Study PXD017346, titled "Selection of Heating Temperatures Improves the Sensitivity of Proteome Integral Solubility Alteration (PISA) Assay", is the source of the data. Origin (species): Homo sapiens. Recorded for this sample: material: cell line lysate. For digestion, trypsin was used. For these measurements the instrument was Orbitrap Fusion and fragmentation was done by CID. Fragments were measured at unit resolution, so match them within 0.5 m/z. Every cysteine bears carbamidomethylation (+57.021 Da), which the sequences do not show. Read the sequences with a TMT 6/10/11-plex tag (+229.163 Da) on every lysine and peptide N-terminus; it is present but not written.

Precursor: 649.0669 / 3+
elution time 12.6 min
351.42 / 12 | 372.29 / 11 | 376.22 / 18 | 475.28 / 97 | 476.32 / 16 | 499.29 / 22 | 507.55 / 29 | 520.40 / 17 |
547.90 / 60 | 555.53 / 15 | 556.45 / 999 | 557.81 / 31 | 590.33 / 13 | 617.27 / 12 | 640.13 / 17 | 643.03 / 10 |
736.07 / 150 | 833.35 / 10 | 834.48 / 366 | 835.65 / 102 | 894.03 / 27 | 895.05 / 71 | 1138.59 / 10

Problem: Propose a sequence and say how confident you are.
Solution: KRPVGDPFDVK [99%]

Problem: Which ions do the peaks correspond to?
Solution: 475.28 -> y_2 or y_6^2 | 499.29 -> b_5^2 | 556.45 -> b_6^2 | 736.07 -> b_9^2 | 834.48 -> y_5 | 835.65 -> y_5 13C

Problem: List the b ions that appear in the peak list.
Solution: b5, b6 and b9.

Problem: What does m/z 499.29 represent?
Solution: The ion at m/z 499.29 is b_5^2, corresponding to the first 5 residues (KRPVG), charge 2+.

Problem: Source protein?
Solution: Retinaldehyde dehydrogenase 3 (ALDH1A3, P47895), residues 340 to 350.